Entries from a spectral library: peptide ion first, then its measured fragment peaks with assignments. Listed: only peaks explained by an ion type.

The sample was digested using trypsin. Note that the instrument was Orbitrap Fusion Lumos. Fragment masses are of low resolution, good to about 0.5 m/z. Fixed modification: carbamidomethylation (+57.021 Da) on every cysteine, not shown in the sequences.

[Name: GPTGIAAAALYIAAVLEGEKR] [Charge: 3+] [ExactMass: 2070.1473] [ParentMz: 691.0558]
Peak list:
(972.59 | 100) (y(9))
(823.67 | 73) (y(16)++)
(1248.73 | 68) (y(11))
(901.56 | 65) (y(8))
(1085.65 | 62) (y(10))
(731.43 | 47) (y(6))
(830.50 | 40) (y(7))
(788.18 | 37) (y(15)++)
(986.59 | 29) (b(11))
(752.72 | 25) (y(14)++)
(1361.84 | 24) (y(12))
(908.76 | 24) (y(18)++)
(618.39 | 23) (y(5))
(398.31 | 19) (a(5))
(489.34 | 19) (y(4))
(717.14 | 18) (y(13)++)
(586.07 | 16) (b(13)++)
(1432.89 | 15) (y(13))
(550.51 | 14) (b(12)++)
(880.25 | 13) (y(17)++)
(681.65 | 12) (y(12)++)
(625.04 | 12) (y(11)++)
(958.95 | 11) (y(19)++)
(256.23 | 10) (b(3))
(968.59 | 9) (b(11)-H2O)
(685.33 | 9) (precursor-H2O+++)
(426.30 | 9) (b(5))
(805.48 | 8) (b(10)-H2O)
(493.93 | 8) (b(11)++)
(408.32 | 8) (b(5)-H2O)
(568.40 | 8) (b(7))
(497.33 | 7) (b(6))
(1503.88 | 7) (y(14))
(710.41 | 7) (b(9))
(469.37 | 7) (a(6))
(303.27 | 6) (y(2))
(487.07 | 6) (y(9)++)
(1099.73 | 6) (b(12))
(1241.75 | 6) (b(14))
(313.23 | 6) (b(4))
(490.33 | 6) (y(4) 13C)
(366.39 | 5) (y(6)++)
(451.48 | 5) (y(8)++)
(540.36 | 5) (a(7))
(577.04 | 5) (b(13)-H2O++)
(155.06 | 5) (b(2))
(639.43 | 5) (b(8))
(479.26 | 5) (b(6)-H2O)
(415.85 | 4) (y(7)++)
$$$$
Certainty: 0.99

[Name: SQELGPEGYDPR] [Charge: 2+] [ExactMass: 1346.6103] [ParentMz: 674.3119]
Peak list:
(890.44 | 100) (y(8))
(272.20 | 79) (y(2))
(833.45 | 50) (y(7))
(1003.54 | 45) (y(9))
(1132.61 | 44) (y(10))
(345.20 | 33) (b(3))
(216.19 | 23) (b(2))
(607.39 | 12) (y(5))
(328.18 | 7) (b(3)-NH3)
(1114.56 | 6) (y(10)-H2O)
(458.29 | 5) (b(4))
(515.31 | 4) (b(5))
(1058.56 | 4) (b(10)-H2O)
(497.30 | 3) (b(5)-H2O)
(872.49 | 3) (y(8)-H2O)
(199.19 | 3) (b(2)-NH3)
(441.30 | 3) (b(4)-NH3)
(736.42 | 3) (y(6))
(417.33 | 3) (y(7)++)
(430.34 | 3) (a(4))
(327.27 | 2) (b(3)-H2O)
(175.31 | 2) (y(1))
(387.23 | 2) (y(3))
(255.19 | 2) (y(2)-NH3)
(550.36 | 2) (y(4))
(487.41 | 2) (a(5))
$$$$
Certainty: 0.99

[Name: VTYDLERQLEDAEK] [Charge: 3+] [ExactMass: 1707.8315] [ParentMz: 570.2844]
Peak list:
(755.18 | 100) (y(12)++)
(805.71 | 75) (y(13)++)
(1362.67 | 7) (b(11))
(796.72 | 7) (y(13)-H2O++)
(173.21 | 7) (a(2))
(201.23 | 5) (b(2))
(347.33 | 5) (y(3))
(462.33 | 3) (y(4))
(560.03 | 2) (b(9)++)
(591.49 | 2) (y(5))
(832.49 | 1) (y(7))
$$$$
Certainty: 0.99